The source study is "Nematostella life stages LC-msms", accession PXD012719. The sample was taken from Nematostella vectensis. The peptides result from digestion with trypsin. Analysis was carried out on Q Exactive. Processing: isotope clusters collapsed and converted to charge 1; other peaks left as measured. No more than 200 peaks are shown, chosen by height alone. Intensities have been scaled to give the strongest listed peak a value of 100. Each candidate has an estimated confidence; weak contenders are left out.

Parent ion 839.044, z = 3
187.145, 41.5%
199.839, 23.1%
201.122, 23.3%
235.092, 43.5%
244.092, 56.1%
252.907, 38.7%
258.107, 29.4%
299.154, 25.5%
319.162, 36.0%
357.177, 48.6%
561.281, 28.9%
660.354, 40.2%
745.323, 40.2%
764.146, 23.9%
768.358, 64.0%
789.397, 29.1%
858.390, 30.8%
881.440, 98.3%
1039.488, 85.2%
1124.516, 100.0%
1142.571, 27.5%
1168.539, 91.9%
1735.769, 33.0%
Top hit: LC[Carbamidomethyl]DVGEAIQETMESYEVELDGK
ID confidence: probable, 90%
Competing matches: none close
PTMs: carbamidomethylation on C2 | Chemical formula: C105H167N25O42S2 | Calculated mass: 2514.1142 Da | Share of listed intensity explained: 43% | Bonds covered: 8 of 21 | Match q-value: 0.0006 | Taxon: Nematostella vectensis | Precursor neutral mass: 2514.110 Da
Fragment ions: 1168.539 [y10], 1039.488 [y9], 357.177 [int(VGEA)], 660.354 [y6], 745.323 [b7], 319.162 [y3], 858.390 [b8], 258.107 [int(GEA)], 789.397 [y7], 561.281 [y5]